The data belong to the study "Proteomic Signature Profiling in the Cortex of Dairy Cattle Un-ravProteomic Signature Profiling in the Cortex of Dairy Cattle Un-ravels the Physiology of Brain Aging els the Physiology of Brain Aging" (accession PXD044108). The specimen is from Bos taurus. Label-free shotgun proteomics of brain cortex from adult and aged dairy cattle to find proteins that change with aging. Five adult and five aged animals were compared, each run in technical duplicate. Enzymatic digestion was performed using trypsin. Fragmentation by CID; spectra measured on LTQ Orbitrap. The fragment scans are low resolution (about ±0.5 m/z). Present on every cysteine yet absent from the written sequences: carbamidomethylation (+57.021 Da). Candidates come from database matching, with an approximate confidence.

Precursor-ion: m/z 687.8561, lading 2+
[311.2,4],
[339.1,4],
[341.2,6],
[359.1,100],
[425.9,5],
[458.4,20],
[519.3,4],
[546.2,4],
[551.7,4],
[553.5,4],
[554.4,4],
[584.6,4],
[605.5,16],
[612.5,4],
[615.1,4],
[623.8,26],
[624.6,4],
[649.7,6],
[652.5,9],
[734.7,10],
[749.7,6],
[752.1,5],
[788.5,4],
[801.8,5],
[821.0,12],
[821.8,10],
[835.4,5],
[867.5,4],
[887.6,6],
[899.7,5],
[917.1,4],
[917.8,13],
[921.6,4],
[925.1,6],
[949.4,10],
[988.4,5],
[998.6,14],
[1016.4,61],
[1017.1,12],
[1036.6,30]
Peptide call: AGPISQSEFVPSR
Estimated confidence: near certain
Mass error: +2.7 ppm
Cleavages seen: 8 of 12
Protein match: Anillin (ANLN, A0AAA9T689)
Location: 798-810
Precursor neutral mass: 1373.698 Da
Peaks accounted for:
y(3) 359.1
y(4) 458.4
y(5) 605.5
y(6) 734.7
y(8) 949.4
y(9) 1036.6
y(11)++ 623.8
y(12)++ 652.5
b(4) 339.1
b(10) 1016.4
b(9)-H2O 899.7
b(10)-H2O 998.6
a(4) 311.2